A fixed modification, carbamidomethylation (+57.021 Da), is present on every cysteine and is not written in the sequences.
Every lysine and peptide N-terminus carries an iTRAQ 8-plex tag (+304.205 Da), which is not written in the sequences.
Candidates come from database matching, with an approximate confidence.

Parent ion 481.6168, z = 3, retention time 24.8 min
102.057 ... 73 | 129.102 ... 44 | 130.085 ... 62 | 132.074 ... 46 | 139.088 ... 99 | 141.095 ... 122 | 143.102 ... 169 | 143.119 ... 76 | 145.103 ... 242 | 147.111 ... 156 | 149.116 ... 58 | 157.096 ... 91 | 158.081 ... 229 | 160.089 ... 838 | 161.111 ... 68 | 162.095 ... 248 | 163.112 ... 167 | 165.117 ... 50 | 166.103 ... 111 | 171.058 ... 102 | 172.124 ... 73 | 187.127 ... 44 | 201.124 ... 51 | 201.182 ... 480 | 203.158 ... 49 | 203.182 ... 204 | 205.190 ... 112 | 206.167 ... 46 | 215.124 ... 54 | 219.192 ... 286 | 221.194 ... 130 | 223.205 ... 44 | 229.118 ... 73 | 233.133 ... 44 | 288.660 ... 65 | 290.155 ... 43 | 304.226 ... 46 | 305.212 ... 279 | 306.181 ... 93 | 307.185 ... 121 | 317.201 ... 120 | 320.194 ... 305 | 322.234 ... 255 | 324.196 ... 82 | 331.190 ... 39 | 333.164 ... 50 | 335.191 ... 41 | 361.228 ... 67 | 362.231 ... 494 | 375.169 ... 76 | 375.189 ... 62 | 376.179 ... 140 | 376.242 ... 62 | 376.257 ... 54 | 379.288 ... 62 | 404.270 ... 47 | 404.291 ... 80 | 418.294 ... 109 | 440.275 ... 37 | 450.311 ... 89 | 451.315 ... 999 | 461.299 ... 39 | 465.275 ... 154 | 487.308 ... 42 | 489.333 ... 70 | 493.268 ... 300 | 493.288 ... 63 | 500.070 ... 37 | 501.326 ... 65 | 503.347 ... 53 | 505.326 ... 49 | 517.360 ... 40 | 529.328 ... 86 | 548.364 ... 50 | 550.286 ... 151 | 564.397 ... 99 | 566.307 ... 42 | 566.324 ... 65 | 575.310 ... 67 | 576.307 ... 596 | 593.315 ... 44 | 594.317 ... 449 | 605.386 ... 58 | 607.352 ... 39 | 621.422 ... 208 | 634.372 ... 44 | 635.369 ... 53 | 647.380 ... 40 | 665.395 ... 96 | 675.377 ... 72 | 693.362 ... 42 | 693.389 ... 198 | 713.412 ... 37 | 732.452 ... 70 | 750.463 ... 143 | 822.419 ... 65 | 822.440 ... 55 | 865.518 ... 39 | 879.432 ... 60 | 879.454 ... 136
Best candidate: GMTVEGLK (secure, 99%)
PTMs: only the fixed ones | Theoretical neutral mass: 1441.8424 Da | Backbone bonds with an ion: 7 of 7 | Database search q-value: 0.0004 | Neutral mass: 1441.829 Da | Residues whose order the peaks leave open: none
Assignments: 305.212 (tag ion); 362.231 (b1); 451.315 (y1); 465.275 (a2); 493.268 (b2); 564.397 (y2); 566.324 (a3); 576.307 (b3-18); 594.317 (b3); 621.422 (y3); 665.395 (a4); 675.377 (b4-18); 693.389 (b4); 732.452 (y4-18); 750.463 (y4); 822.440 (b5); 879.454 (b6)

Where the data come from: The origin of the sample is Mus musculus. The sample: material: cultured fibroblast cells; time: 24 h treatment; medium: DMEM with 10% fetal bovine serum; mixed in run: normal NIH-3T3 and Ras-transformed NIH-3T3 cells treated with vehicle (DMSO), geldanamycin, PU-H71 or pochoxime A. Peptides were produced with trypsin as the protease. Measured on TripleTOF 5600.